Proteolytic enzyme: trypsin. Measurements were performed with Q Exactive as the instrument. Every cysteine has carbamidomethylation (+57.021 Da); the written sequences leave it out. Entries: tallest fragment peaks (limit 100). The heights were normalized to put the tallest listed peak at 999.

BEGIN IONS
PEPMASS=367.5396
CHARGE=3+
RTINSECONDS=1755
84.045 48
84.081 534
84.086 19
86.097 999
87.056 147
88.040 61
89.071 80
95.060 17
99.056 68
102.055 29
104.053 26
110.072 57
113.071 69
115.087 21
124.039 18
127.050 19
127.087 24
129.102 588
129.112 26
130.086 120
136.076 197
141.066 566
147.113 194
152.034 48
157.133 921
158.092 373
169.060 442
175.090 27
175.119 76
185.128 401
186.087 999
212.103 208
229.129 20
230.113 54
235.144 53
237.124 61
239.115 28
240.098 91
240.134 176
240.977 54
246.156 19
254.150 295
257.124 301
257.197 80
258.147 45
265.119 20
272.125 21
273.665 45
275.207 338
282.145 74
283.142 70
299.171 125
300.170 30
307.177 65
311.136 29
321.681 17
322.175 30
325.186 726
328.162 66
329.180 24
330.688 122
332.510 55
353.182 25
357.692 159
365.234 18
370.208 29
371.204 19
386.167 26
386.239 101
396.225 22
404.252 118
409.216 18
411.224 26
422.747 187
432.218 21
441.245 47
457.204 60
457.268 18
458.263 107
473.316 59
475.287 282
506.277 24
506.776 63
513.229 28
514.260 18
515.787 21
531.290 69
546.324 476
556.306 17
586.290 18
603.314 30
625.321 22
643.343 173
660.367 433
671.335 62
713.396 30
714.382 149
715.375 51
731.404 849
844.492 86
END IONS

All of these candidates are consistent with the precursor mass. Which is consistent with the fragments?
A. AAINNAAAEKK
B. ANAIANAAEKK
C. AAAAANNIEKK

B
Matched b and y ions: 8 for A, 16 for B and 3 for C.

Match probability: 99%
Peak identities: 84.045 [immonium E-H2O] | 84.081 [immonium K-NH3] | 86.097 [immonium L/I] | 87.056 [immonium N] | 102.055 [immonium E] | 129.102 [y1-H2O] | 130.086 [y1-NH3] | 147.113 [y1] | 157.133 [internal AI-CO] | 158.092 [a2] | 169.060 [b2-NH3] | 185.128 [internal AI] | 186.087 [b2] | 229.129 [a3] | 239.115 [b3-H2O] | 240.098 [b3-NH3] | 257.124 [b3] | 257.197 [y2-H2O] | 272.125 [internal AAE] | 273.665 [y5^2] | 275.207 [y2] | 299.171 [internal NAI] | 321.681 [y6-H2O^2] | 322.175 [y6-NH3^2] | 328.162 [internal ANAA] | 329.180 [internal AEK] | 330.688 [y6^2] | 353.182 [b4-NH3] | 357.692 [y7-NH3^2] | 370.208 [b4] | 386.167 [internal NAAE] | 386.239 [y3-H2O] | 404.252 [y3] | 422.747 [y8^2] | 441.245 [b5] | 458.263 [y9^2] | 475.287 [y4] | 506.277 [y10-H2O^2] | 506.776 [y10-NH3^2] | 546.324 [y5] | 643.343 [y6-NH3] | 660.367 [y6] | 713.396 [y7-H2O] | 714.382 [y7-NH3] | 731.404 [y7] | 844.492 [y8]